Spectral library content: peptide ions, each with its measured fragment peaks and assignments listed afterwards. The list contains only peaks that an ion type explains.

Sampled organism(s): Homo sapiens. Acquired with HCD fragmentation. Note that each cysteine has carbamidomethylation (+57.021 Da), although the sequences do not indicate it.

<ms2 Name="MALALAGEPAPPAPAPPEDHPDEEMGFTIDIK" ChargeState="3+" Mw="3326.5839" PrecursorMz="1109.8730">
<peaks>
  <pt MZ="256.166" abundance="15" ion="int ALA"/>
  <pt MZ="258.109" abundance="6" ion="int AGE"/>
  <pt MZ="260.196" abundance="14" ion="y2"/>
  <pt MZ="266.150" abundance="23" ion="int PAP"/>
  <pt MZ="316.170" abundance="24" ion="b3"/>
  <pt MZ="330.165" abundance="23" ion="int TID"/>
  <pt MZ="369.249" abundance="8" ion="int ALAL"/>
  <pt MZ="375.223" abundance="7" ion="y3"/>
  <pt MZ="387.204" abundance="35" ion="b4"/>
  <pt MZ="434.238" abundance="25" ion="int PAPPA"/>
  <pt MZ="443.248" abundance="37" ion="int TIDI"/>
  <pt MZ="472.298" abundance="7" ion="a5"/>
  <pt MZ="488.308" abundance="5" ion="y4"/>
  <pt MZ="500.292" abundance="6" ion="b5"/>
  <pt MZ="543.330" abundance="7" ion="a6"/>
  <pt MZ="571.332" abundance="7" ion="b6"/>
  <pt MZ="628.350" abundance="8" ion="b7"/>
  <pt MZ="739.374" abundance="5" ion="b8-H2O"/>
  <pt MZ="757.390" abundance="22" ion="b8"/>
  <pt MZ="925.488" abundance="6" ion="b10"/>
  <pt MZ="985.448" abundance="16" ion="y17++"/>
  <pt MZ="985.950" abundance="24" ion="y17++ iso1"/>
  <pt MZ="1069.487" abundance="21" ion="y19++"/>
  <pt MZ="1129.020" abundance="6" ion="b23-H2O++"/>
  <pt MZ="1182.584" abundance="8" ion="y10"/>
  <pt MZ="1202.070" abundance="100" ion="y22++"/>
  <pt MZ="1286.105" abundance="54" ion="y24++"/>
  <pt MZ="1287.590" abundance="35" ion="b26-H2O++"/>
  <pt MZ="1297.615" abundance="5" ion="y11"/>
  <pt MZ="1379.144" abundance="14" ion="y26++"/>
  <pt MZ="1394.648" abundance="16" ion="y12"/>
  <pt MZ="1414.650" abundance="15" ion="y27++"/>
  <pt MZ="1531.713" abundance="14" ion="y13"/>
  <pt MZ="1969.859" abundance="16" ion="y17"/>
  <pt MZ="2138.010" abundance="17" ion="y19"/>
</peaks>
</ms2>
Match confidence: secure

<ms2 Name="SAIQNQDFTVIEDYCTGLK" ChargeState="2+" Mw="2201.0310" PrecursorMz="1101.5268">
<peaks>
  <pt MZ="159.077" abundance="6" ion="b2"/>
  <pt MZ="242.150" abundance="31" ion="int IQ"/>
  <pt MZ="243.109" abundance="17" ion="int QN"/>
  <pt MZ="244.092" abundance="4" ion="int QD"/>
  <pt MZ="272.160" abundance="22" ion="b3"/>
  <pt MZ="317.219" abundance="17" ion="y3"/>
  <pt MZ="356.191" abundance="4" ion="int IQN"/>
  <pt MZ="358.134" abundance="8" ion="int NQD"/>
  <pt MZ="371.168" abundance="7" ion="int QNQ"/>
  <pt MZ="400.218" abundance="13" ion="b4"/>
  <pt MZ="418.265" abundance="21" ion="y4"/>
  <pt MZ="486.196" abundance="8" ion="int QNQD"/>
  <pt MZ="496.248" abundance="3" ion="b5-H2O"/>
  <pt MZ="497.237" abundance="11" ion="b5-NH3"/>
  <pt MZ="514.264" abundance="11" ion="b5"/>
  <pt MZ="578.297" abundance="30" ion="y5"/>
  <pt MZ="625.299" abundance="13" ion="b6-NH3"/>
  <pt MZ="642.321" abundance="10" ion="b6"/>
  <pt MZ="740.323" abundance="8" ion="b7-NH3"/>
  <pt MZ="741.357" abundance="40" ion="y6"/>
  <pt MZ="757.343" abundance="8" ion="b7"/>
  <pt MZ="856.387" abundance="36" ion="y7"/>
  <pt MZ="887.390" abundance="3" ion="b8-NH3"/>
  <pt MZ="956.944" abundance="8" ion="y16-H2O++"/>
  <pt MZ="957.431" abundance="13" ion="y16-NH3++"/>
  <pt MZ="967.411" abundance="4" ion="y8-H2O"/>
  <pt MZ="985.430" abundance="62" ion="y8"/>
  <pt MZ="1086.514" abundance="7" ion="b10-H2O"/>
  <pt MZ="1087.519" abundance="7" ion="b10-NH3"/>
  <pt MZ="1098.513" abundance="100" ion="y9"/>
  <pt MZ="1104.522" abundance="4" ion="b10"/>
  <pt MZ="1197.580" abundance="45" ion="y10"/>
  <pt MZ="1298.631" abundance="67" ion="y11"/>
  <pt MZ="1445.701" abundance="42" ion="y12"/>
  <pt MZ="1560.728" abundance="52" ion="y13"/>
  <pt MZ="1671.743" abundance="13" ion="y14-NH3"/>
  <pt MZ="1688.799" abundance="16" ion="y14"/>
  <pt MZ="1802.830" abundance="38" ion="y15"/>
  <pt MZ="1913.878" abundance="8" ion="y16-NH3"/>
</peaks>
</ms2>
Match confidence: secure

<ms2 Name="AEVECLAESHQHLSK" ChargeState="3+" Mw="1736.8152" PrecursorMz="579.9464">
<peaks>
  <pt MZ="129.102" abundance="23" ion="y1-H2O"/>
  <pt MZ="130.087" abundance="4" ion="y1-NH3"/>
  <pt MZ="133.043" abundance="9" ion="immonium C(cam)"/>
  <pt MZ="147.113" abundance="15" ion="y1"/>
  <pt MZ="173.092" abundance="94" ion="a2"/>
  <pt MZ="173.128" abundance="13" ion="int LS-CO"/>
  <pt MZ="183.113" abundance="13" ion="int LS-H2O"/>
  <pt MZ="201.087" abundance="100" ion="b2"/>
  <pt MZ="201.123" abundance="35" ion="int LS"/>
  <pt MZ="211.108" abundance="4" ion="int EV-H2O"/>
  <pt MZ="229.118" abundance="20" ion="int EV"/>
  <pt MZ="234.145" abundance="31" ion="y2"/>
  <pt MZ="246.126" abundance="14" ion="int CL-CO"/>
  <pt MZ="272.069" abundance="7" ion="int EC-H2O"/>
  <pt MZ="274.122" abundance="7" ion="int CL"/>
  <pt MZ="290.080" abundance="17" ion="int EC"/>
  <pt MZ="300.156" abundance="13" ion="b3"/>
  <pt MZ="345.159" abundance="5" ion="int CLA"/>
  <pt MZ="347.229" abundance="9" ion="y3"/>
  <pt MZ="389.147" abundance="20" ion="int VEC"/>
  <pt MZ="418.720" abundance="7" ion="y7++"/>
  <pt MZ="484.292" abundance="14" ion="y4"/>
  <pt MZ="518.762" abundance="20" ion="y9++"/>
  <pt MZ="575.304" abundance="20" ion="y10++"/>
  <pt MZ="594.338" abundance="3" ion="y5-H2O"/>
  <pt MZ="595.323" abundance="13" ion="y5-NH3"/>
  <pt MZ="612.345" abundance="10" ion="y5"/>
  <pt MZ="646.314" abundance="8" ion="y11-H2O++"/>
  <pt MZ="655.319" abundance="46" ion="y11++"/>
  <pt MZ="710.833" abundance="32" ion="y12-H2O++"/>
  <pt MZ="719.840" abundance="44" ion="y12++"/>
  <pt MZ="749.402" abundance="14" ion="y6"/>
  <pt MZ="769.376" abundance="49" ion="y13++"/>
  <pt MZ="818.426" abundance="3" ion="y7-H2O"/>
  <pt MZ="825.390" abundance="3" ion="y14-NH3++"/>
  <pt MZ="836.437" abundance="25" ion="y7"/>
  <pt MZ="965.477" abundance="23" ion="y8"/>
  <pt MZ="1036.517" abundance="42" ion="y9"/>
  <pt MZ="1149.601" abundance="13" ion="y10"/>
  <pt MZ="1309.625" abundance="4" ion="y11"/>
</peaks>
</ms2>
Match confidence: secure

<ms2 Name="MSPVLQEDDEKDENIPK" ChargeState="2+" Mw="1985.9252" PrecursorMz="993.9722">
<peaks>
  <pt MZ="147.113" abundance="10" ion="y1"/>
  <pt MZ="169.133" abundance="18" ion="int PV-CO"/>
  <pt MZ="191.085" abundance="2" ion="a2"/>
  <pt MZ="197.129" abundance="14" ion="int PV"/>
  <pt MZ="214.155" abundance="2" ion="int LQ-CO"/>
  <pt MZ="219.079" abundance="4" ion="b2"/>
  <pt MZ="226.083" abundance="2" ion="int EN-H2O"/>
  <pt MZ="226.155" abundance="15" ion="y2-H2O"/>
  <pt MZ="242.151" abundance="2" ion="int LQ"/>
  <pt MZ="244.093" abundance="2" ion="int EN"/>
  <pt MZ="244.166" abundance="100" ion="y2"/>
  <pt MZ="245.077" abundance="3" ion="int ED"/>
  <pt MZ="284.160" abundance="10" ion="int SPV"/>
  <pt MZ="298.122" abundance="13" ion="b3-H2O"/>
  <pt MZ="310.213" abundance="10" ion="int PVL"/>
  <pt MZ="316.133" abundance="6" ion="b3"/>
  <pt MZ="357.250" abundance="2" ion="y3"/>
  <pt MZ="387.205" abundance="10" ion="a4"/>
  <pt MZ="397.191" abundance="2" ion="b4-H2O"/>
  <pt MZ="397.242" abundance="3" ion="int SPVL"/>
  <pt MZ="415.201" abundance="15" ion="b4"/>
  <pt MZ="438.272" abundance="8" ion="int PVLQ"/>
  <pt MZ="471.290" abundance="3" ion="y4"/>
  <pt MZ="500.289" abundance="2" ion="a5"/>
  <pt MZ="510.279" abundance="3" ion="b5-H2O"/>
  <pt MZ="528.284" abundance="10" ion="b5"/>
  <pt MZ="600.332" abundance="9" ion="y5"/>
  <pt MZ="656.341" abundance="3" ion="b6"/>
  <pt MZ="682.342" abundance="4" ion="int PVLQED"/>
  <pt MZ="715.360" abundance="3" ion="y6"/>
  <pt MZ="786.877" abundance="15" ion="y13++"/>
  <pt MZ="815.861" abundance="7" ion="b14++"/>
  <pt MZ="843.455" abundance="7" ion="y7"/>
  <pt MZ="876.430" abundance="9" ion="y15-NH3++"/>
  <pt MZ="884.933" abundance="53" ion="y15++"/>
  <pt MZ="972.512" abundance="2" ion="y8"/>
  <pt MZ="984.970" abundance="3" ion="precursor-H2O++"/>
  <pt MZ="985.452" abundance="8" ion="precursor-NH3++"/>
  <pt MZ="1087.518" abundance="3" ion="y9"/>
  <pt MZ="1202.562" abundance="11" ion="y10"/>
  <pt MZ="1331.592" abundance="18" ion="y11"/>
  <pt MZ="1387.622" abundance="3" ion="b12"/>
  <pt MZ="1442.624" abundance="16" ion="y12-NH3"/>
  <pt MZ="1459.652" abundance="15" ion="y12"/>
  <pt MZ="1572.742" abundance="18" ion="y13"/>
  <pt MZ="1743.774" abundance="18" ion="b15"/>
</peaks>
</ms2>
Match confidence: secure